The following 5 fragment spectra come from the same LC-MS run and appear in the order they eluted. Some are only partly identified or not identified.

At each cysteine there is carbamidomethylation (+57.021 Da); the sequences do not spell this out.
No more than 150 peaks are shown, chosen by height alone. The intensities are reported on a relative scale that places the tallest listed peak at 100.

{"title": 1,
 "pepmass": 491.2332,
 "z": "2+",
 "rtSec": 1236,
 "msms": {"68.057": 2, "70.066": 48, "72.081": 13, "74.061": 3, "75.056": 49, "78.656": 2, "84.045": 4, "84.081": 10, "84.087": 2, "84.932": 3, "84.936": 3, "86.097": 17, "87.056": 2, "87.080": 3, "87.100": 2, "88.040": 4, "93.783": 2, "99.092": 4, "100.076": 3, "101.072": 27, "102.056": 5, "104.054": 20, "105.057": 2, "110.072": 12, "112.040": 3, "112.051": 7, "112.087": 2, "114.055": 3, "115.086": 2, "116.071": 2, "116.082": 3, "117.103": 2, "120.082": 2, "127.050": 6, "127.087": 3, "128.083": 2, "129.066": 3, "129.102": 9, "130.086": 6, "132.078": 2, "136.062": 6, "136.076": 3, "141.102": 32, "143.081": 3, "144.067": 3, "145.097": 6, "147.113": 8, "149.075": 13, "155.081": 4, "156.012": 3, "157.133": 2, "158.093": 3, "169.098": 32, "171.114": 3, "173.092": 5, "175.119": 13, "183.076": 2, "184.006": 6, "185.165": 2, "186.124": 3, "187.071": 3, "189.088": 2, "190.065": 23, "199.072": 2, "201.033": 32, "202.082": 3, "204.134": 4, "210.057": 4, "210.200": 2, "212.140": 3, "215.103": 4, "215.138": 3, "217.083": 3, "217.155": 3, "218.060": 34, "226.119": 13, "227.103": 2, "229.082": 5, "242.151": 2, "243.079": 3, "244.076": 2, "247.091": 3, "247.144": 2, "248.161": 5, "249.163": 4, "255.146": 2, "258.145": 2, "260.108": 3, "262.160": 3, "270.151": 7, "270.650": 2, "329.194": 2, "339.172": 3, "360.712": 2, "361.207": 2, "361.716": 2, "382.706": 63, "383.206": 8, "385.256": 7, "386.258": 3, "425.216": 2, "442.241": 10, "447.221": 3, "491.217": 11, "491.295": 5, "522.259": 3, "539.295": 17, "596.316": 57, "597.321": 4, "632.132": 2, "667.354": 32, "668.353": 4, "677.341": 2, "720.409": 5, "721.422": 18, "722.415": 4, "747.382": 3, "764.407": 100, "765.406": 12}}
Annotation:
175.119  y1
329.194  y3
442.241  y4
539.295  y5
270.151  y5++
596.316  y6
667.354  y7
764.407  y8
382.706  y8++
218.060  b2
158.093  y1-NH3
255.146  y2-NH3
425.216  y4-NH3
747.382  y8-NH3
190.065  a2
101.072  internal AG-CO
127.087  internal GP-CO
129.066  internal AG
141.102  internal PA-CO
155.081  internal GP
169.098  internal PA
226.119  internal PAG
70.066  imm. P
112.087  imm. R-NH3
383.206  y8++ iso1
597.321  y6 iso1
668.353  y7 iso1
765.406  y8 iso1
Match: GCPAGPP[Oxidation]GPR
Confidence: medium, 75%
Other contenders: none
Precursor neutral mass: 980.452 Da

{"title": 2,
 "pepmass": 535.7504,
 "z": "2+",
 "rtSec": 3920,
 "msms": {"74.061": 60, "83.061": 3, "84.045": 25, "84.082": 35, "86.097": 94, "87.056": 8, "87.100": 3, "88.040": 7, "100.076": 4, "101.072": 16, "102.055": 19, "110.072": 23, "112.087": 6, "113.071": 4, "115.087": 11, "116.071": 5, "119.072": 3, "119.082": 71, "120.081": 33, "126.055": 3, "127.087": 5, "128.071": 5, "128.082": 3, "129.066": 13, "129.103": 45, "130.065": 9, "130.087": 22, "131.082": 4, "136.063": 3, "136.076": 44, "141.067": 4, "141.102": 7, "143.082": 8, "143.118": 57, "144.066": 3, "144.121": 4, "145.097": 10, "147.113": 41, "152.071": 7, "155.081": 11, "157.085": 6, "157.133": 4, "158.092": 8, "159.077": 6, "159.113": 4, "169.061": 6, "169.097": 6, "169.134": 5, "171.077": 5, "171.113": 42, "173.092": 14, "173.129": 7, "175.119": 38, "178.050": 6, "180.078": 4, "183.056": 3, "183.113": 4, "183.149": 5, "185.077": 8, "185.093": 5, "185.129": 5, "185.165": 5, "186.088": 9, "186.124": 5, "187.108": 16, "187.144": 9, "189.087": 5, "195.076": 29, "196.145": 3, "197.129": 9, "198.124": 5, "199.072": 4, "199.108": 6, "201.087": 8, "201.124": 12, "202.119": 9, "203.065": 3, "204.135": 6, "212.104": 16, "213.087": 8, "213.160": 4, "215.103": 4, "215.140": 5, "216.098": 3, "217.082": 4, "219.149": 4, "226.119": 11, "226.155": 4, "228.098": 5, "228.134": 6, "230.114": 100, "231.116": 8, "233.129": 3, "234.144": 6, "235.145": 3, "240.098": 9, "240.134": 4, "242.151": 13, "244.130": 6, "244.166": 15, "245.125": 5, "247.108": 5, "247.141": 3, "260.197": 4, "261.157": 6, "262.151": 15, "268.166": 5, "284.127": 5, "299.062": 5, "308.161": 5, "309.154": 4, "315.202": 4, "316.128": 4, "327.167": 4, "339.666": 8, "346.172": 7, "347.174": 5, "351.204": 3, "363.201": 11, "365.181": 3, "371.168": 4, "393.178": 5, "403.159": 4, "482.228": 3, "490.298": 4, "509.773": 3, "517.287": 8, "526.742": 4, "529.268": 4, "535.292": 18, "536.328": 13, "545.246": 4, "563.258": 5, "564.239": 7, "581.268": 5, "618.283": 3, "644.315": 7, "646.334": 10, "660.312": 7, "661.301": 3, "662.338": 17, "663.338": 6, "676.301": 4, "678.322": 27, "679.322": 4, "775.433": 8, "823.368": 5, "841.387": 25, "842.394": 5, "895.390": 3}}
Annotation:
175.119  y1
262.151  y2
363.201  y3
581.268  y4
678.322  y5
339.666  y5++
841.387  y6
230.114  b2
393.178  b3
158.092  y1-NH3
245.125  y2-NH3
346.172  y3-NH3
563.258  y4-H2O
564.239  y4-NH3
660.312  y5-H2O
661.301  y5-NH3
823.368  y6-H2O
212.104  b2-H2O
213.087  b2-NH3
74.061  a1
202.119  a2
365.181  a3
526.742  prec-H2O++
84.045  imm. Q-NH3
101.072  imm. Q
112.087  imm. R-NH3
136.076  imm. Y
231.116  b2 iso1
679.322  y5 iso1
842.394  y6 iso1
Match: TQYPW[Dioxidation]TSR
Confidence: fairly high, 90%
Other contenders: none
Precursor mass error: +3.1 ppm
Precursor neutral mass: 1069.486 Da

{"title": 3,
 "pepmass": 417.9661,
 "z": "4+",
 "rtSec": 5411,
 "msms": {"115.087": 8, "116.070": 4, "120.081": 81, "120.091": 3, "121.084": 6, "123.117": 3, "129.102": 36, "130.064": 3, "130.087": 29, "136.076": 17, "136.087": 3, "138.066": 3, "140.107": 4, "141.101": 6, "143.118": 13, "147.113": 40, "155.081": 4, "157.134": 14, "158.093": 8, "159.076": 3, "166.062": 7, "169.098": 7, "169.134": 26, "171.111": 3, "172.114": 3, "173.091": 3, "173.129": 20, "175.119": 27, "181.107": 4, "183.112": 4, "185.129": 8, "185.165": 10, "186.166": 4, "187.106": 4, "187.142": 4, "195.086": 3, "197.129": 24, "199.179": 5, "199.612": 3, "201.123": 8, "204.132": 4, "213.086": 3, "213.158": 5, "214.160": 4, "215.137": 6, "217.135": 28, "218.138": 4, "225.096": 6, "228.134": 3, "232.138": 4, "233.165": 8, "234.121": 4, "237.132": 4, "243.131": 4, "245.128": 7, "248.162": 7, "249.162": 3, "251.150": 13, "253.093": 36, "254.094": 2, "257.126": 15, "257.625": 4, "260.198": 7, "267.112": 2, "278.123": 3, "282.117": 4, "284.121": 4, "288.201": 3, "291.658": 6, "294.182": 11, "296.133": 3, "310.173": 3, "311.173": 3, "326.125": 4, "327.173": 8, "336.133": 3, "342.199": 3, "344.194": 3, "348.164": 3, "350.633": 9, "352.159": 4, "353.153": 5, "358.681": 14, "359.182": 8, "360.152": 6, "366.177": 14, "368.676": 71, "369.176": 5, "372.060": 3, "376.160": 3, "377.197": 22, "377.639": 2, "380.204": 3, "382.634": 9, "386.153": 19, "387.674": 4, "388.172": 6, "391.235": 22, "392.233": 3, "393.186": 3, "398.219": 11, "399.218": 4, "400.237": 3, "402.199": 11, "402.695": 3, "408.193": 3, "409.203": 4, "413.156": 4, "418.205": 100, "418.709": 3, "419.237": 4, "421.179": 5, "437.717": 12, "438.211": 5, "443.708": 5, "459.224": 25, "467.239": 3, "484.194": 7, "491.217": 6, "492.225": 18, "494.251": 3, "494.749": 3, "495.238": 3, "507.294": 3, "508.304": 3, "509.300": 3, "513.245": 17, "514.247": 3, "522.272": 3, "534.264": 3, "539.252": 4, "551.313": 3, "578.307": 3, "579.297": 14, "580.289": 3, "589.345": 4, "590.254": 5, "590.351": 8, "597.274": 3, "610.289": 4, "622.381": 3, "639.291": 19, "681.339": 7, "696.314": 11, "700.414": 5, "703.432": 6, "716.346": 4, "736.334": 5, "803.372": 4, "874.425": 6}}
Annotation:
147.113  y1
294.182  y2
391.235  y3
522.272  y4
579.297  y5
716.346  y6
358.681  y6++
402.199  y7++
874.425  y8
437.717  y8++
494.251  y9++
578.307  y11++
398.219  b3
199.612  b3++
513.245  b4
257.126  b4++
681.339  b6
129.102  y1-H2O
130.087  y1-NH3
393.186  y7-H2O++
380.204  b3-H2O
495.238  b4-H2O
233.165  a2
366.177  internal IHD
120.081  imm. F
121.084  imm. F iso1
257.625  b4++ iso1
359.182  y6++ iso1
494.749  y9++ iso1
514.247  b4 iso1
Match: FIHDPAIASHGMPFK at M+1
Confidence: high, 99%
Other contenders: none
Precursor neutral mass: 1667.835 Da (M+1 peak)

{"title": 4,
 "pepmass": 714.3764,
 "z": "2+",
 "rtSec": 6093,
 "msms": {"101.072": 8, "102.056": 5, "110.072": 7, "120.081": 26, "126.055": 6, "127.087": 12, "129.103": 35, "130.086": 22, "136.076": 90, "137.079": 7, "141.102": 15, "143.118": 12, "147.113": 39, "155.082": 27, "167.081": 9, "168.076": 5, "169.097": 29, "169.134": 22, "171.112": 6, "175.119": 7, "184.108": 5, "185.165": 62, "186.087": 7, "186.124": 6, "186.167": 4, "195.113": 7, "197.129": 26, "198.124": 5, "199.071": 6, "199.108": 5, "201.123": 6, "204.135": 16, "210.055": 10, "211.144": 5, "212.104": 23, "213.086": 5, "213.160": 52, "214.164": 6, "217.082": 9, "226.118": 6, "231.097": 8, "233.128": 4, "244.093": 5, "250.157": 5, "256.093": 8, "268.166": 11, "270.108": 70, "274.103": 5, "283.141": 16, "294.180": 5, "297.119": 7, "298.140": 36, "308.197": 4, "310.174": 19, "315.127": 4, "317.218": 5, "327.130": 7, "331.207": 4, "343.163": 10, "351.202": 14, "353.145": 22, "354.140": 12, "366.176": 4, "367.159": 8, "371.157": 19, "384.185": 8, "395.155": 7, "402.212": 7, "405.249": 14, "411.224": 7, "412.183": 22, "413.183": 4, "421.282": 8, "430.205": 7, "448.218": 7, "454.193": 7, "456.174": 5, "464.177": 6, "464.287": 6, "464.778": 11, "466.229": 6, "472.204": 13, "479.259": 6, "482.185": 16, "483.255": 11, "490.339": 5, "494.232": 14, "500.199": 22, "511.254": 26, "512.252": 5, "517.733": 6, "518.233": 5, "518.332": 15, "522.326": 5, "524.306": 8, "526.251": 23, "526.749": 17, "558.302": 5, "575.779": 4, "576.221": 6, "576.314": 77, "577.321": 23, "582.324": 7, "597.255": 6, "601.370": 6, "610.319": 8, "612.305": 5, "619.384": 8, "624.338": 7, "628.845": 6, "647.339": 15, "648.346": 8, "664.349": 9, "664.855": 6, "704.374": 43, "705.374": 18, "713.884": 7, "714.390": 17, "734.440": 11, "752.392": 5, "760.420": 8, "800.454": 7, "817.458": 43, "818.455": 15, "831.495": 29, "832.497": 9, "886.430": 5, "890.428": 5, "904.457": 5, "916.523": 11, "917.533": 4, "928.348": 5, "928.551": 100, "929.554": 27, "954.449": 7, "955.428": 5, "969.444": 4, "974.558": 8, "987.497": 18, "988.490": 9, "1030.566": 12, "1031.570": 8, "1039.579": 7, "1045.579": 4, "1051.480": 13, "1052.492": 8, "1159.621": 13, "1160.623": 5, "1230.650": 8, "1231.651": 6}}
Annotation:
147.113  y1
310.174  y2
411.224  y3
524.306  y4
734.440  y6
831.495  y7
928.551  y8
464.778  y8++
155.082  b2
270.108  b3
371.157  b4
500.199  b5
597.255  b6
129.103  y1-H2O
130.086  y1-NH3
619.384  y5-H2O
1039.579  y9-H2O
353.145  b4-H2O
482.185  b5-H2O
886.430  b9-H2O
127.087  a2
343.163  a4
472.204  a5
256.093  internal GDT-H2O
274.103  internal GDT
308.197  internal PPL
405.249  internal PPPL
421.282  internal PPLL
518.332  internal PPPLL
522.326  internal PPLLT
102.056  imm. E
136.076  imm. Y
137.079  imm. Y iso1
832.497  y7 iso1
929.554  y8 iso1
Match: PGDTEPPPLLTYK
Confidence: high, 99%
Other contenders: none
Precursor mass error: +2.7 ppm
Precursor neutral mass: 1426.738 Da

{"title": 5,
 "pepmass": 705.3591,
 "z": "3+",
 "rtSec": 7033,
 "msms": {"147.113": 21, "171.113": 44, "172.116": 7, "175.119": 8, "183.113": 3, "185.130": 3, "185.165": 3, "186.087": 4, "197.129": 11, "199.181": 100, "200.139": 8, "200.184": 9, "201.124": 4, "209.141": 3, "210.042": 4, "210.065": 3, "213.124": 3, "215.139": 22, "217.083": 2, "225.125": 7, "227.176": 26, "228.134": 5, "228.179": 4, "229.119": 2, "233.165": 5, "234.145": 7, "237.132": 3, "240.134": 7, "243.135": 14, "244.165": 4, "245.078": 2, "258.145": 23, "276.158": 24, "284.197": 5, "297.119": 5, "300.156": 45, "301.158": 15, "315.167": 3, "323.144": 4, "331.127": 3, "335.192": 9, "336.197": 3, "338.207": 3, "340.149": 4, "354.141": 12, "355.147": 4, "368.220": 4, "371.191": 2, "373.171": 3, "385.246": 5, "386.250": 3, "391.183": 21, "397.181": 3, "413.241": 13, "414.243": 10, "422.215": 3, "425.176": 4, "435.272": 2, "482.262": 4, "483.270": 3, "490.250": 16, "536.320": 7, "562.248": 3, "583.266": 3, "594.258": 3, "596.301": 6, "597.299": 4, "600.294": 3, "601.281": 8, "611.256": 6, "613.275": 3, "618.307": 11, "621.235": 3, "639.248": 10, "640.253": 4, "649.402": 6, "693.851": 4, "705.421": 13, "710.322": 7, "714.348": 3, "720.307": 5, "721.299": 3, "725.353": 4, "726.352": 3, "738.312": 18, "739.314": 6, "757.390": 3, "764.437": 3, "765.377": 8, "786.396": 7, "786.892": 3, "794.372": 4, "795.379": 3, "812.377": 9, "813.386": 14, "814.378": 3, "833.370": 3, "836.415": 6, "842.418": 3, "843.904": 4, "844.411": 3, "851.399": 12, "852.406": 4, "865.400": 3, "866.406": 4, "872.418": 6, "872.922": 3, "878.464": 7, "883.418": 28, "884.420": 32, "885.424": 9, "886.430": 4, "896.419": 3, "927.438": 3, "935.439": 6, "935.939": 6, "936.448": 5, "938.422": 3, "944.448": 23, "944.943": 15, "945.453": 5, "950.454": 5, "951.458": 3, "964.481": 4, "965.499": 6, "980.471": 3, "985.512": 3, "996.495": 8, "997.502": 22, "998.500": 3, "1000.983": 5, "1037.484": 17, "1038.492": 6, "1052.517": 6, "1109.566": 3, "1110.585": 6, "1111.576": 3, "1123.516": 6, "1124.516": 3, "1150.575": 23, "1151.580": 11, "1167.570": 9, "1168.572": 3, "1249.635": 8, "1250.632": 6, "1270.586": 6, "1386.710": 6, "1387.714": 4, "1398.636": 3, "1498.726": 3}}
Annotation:
147.113  y1
276.158  y2
391.183  y3
490.250  y4
618.307  y5
765.377  y6
836.415  y7
950.454  y8
1037.484  y9
1150.575  y10
1249.635  y11
1386.710  y12
693.851  y12++
786.396  y14++
843.904  y15++
872.418  y16++
944.448  y18++
1000.983  y19++
227.176  b2
284.197  b3
600.294  b7
865.400  b9
964.481  b10
258.145  y2-H2O
373.171  y3-H2O
601.281  y5-NH3
935.439  y18-H2O++
583.266  b7-NH3
199.181  a2
171.113  internal LG
183.113  internal LS-H2O
186.087  internal GQ
200.139  internal QV-CO
201.124  internal LS
209.141  internal HV-CO
217.083  internal DE-CO
228.134  internal QV
237.132  internal HV
245.078  internal DE
315.167  internal LSN
323.144  internal GQH
422.215  internal GQHV
172.116  internal LG iso1
200.184  a2 iso1
228.179  b2 iso1
786.892  y14++ iso1
844.411  y15++ iso1
872.922  y16++ iso1
935.939  y18-H2O++ iso1
936.448  y18-H2O++ iso2
944.943  y18++ iso1
945.453  y18++ iso2
951.458  y8 iso1
1038.492  y9 iso1
1151.580  y10 iso1
1250.632  y11 iso1
1387.714  y12 iso1
Match: LLGSGN[Deamidated]GQHVLSNAFQVDEK
Confidence: high, 98%
Other contenders: none
Precursor mass error: +5.4 ppm
Precursor neutral mass: 2113.055 Da

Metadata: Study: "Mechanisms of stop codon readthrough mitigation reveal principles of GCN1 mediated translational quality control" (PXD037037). The study's record names Caenorhabditis elegans and Homo sapiens. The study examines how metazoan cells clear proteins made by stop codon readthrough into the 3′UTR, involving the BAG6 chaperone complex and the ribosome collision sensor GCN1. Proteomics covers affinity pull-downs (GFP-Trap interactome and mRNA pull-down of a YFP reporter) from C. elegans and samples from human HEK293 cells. The proteins underwent trypsin digestion. MS instrument: Q Exactive HF | fragmentation: HCD.